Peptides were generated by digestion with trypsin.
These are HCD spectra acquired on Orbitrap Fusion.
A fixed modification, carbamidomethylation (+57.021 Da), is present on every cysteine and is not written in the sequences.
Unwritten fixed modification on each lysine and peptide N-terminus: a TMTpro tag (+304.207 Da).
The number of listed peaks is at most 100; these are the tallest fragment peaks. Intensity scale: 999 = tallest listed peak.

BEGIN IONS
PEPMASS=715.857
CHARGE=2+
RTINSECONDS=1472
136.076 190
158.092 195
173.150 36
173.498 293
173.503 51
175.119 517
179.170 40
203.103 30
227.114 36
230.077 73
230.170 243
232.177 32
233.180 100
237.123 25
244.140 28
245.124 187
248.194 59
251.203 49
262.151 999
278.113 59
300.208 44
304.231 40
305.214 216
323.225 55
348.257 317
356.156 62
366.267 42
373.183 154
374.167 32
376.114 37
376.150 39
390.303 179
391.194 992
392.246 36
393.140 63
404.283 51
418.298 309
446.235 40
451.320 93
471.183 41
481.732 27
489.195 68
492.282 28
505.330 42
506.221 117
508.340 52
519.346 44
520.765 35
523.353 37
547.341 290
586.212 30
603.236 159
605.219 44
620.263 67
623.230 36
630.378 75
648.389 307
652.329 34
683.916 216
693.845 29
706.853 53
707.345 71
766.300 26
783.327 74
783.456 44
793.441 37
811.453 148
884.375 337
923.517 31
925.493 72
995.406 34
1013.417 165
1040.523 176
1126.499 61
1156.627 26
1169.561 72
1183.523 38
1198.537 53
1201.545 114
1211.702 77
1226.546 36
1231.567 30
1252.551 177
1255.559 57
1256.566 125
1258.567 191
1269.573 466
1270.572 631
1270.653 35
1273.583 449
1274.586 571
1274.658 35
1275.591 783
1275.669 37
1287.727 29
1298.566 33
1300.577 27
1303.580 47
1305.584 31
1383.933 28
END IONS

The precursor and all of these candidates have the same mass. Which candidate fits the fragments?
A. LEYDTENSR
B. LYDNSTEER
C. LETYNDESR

Option C, LETYNDESR. In terms of matched b and y ions, the counts are 7 for A, 3 for B and 15 for C.

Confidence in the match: 99%
Ions assigned: 175.119 (y1 +R); 262.151 (y2 +S); 391.194 (y3 +E); 506.221 (y4 +D); 620.263 (y5 +N); 783.327 (y6 +Y); 884.375 (y7 +T); 1013.417 (y8 +E); 418.298 (b1 +L); 547.341 (b2 +E); 648.389 (b3 +T); 811.453 (b4 +Y); 925.493 (b5 +N); 1040.523 (b6 +D); 1169.561 (b7 +E); 158.092 (y1-NH3); 244.140 (y2-H2O); 245.124 (y2-NH3); 373.183 (y3-H2O); 374.167 (y3-NH3); 489.195 (y4-NH3); 603.236 (y5-NH3); 766.300 (y6-NH3); 995.406 (y8-H2O); 630.378 (b3-H2O); 793.441 (b4-H2O); 390.303 (a1); 519.346 (a2); 783.456 (a4); 706.853 (parent-H2O++); 707.345 (parent-NH3++); 230.077 (internal ND); 278.113 (internal YN); 393.140 (internal YND); 136.076 (immonium Y); 305.214 (tag ion)